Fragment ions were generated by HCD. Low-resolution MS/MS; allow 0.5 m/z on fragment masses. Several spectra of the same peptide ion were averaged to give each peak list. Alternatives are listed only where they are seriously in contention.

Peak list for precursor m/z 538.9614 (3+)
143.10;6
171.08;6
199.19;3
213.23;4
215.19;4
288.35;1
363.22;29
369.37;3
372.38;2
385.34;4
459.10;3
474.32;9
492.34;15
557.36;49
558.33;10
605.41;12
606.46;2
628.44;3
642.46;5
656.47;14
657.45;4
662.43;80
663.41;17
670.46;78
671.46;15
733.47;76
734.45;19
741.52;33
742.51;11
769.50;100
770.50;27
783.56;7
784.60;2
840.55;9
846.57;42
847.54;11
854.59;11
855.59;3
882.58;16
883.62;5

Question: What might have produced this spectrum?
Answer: LGRDDLVLAGLESEK, 99%

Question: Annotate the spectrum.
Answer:
y3 363.22
y4 492.34
y5 605.41
y6 662.43
y7 733.47
y8 846.57
b2 171.08
b5 557.36
b7 769.50
b7++ 385.34
b8 882.58
y4-H2O 474.32
a6 642.46
a8 854.59
b6 or b13++ 670.46
b5 M+1 558.33
y5 M+1 606.46
y6 M+1 663.41
y7 M+1 734.45
b7 M+1 770.50
y8 M+1 847.54
b8 M+1 883.62